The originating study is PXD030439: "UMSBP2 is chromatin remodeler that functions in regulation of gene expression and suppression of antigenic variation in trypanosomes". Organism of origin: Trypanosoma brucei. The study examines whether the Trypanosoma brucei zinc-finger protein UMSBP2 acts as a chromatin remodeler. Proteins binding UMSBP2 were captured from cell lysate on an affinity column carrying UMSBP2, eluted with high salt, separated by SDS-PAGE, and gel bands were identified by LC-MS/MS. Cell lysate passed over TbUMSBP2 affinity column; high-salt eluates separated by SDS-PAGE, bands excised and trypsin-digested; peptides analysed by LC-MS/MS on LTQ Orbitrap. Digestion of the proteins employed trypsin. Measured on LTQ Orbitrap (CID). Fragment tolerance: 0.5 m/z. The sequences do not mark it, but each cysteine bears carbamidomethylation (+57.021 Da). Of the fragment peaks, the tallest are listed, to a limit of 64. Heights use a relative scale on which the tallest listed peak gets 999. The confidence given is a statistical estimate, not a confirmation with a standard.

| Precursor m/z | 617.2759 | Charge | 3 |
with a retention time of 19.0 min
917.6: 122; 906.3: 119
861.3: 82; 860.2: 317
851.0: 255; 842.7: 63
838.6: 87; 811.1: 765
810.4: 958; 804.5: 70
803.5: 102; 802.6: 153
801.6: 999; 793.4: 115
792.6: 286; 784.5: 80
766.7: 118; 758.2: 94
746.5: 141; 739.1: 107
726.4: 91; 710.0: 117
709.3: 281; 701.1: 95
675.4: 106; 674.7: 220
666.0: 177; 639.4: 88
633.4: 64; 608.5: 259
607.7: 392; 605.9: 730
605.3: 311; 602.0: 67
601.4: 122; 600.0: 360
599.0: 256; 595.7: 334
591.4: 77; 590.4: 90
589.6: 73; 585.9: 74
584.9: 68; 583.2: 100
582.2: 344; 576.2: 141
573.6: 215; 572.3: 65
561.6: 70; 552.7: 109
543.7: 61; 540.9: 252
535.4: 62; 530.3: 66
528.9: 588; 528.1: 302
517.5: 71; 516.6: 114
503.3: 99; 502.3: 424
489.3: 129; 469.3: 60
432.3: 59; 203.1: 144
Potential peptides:
1. MVSDAAKYEAEDKAQR and a calcium ion in place of two protons (+37.947 Da), position not fixed by the fragments 90%
Source protein: Heat shock protein 70 (Tb11.01.3110, Q383E5); Protein positions: 521-536; Organism: Trypanosoma brucei; Measured neutral mass: 1848.806 Da
Peaks accounted for: [(203.1, "a_2"), (502.3, "y_4"), (503.3, "y_4 isotope"), (540.9, "y_14^3+"), (543.7, "b_10-18^2+"), (552.7, "b_10^2+"), (674.7, "b_12^2+"), (709.3, "y_12^2+"), (739.1, "b_13^2+"), (746.5, "y_6"), (810.4, "y_14^2+"), (838.6, "b_15^2+"), (860.2, "y_15^2+")]